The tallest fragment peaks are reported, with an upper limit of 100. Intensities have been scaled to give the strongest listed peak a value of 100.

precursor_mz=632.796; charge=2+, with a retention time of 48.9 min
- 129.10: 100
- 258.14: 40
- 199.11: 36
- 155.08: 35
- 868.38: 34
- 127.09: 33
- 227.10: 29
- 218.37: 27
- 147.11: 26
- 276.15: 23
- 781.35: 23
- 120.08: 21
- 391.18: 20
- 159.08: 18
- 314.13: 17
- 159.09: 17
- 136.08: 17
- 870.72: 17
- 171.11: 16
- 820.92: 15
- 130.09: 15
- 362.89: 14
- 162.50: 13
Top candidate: IGPESFGWDEK
Match confidence: 0.99
Modifications: none; Molecular formula: C58H81N13O19; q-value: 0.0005; Peptide ends: one end was not made by the enzyme; Residues whose order the peaks leave open: I1-G2, P3-E4, F6-W8
What each peak is:
- imm. F, 120.08
- y1-H2O, 129.10
- y1-NH3, 130.09
- y1, 147.11
- imm. W, 159.09
- b2, 171.11
- y2-H2O, 258.14
- y2, 276.15
- int PES, 314.13
- y3, 391.18
- y6, 781.35
- y7, 868.38

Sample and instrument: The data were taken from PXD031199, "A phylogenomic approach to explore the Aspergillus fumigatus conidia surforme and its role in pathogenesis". Experimental condition: material: conidial surface peptides (trypsin shaving); medium: potato dextrose agar. The protein sample was treated with trypsin for digestion. The mass spectrometer used for acquisition was Q Exactive HF.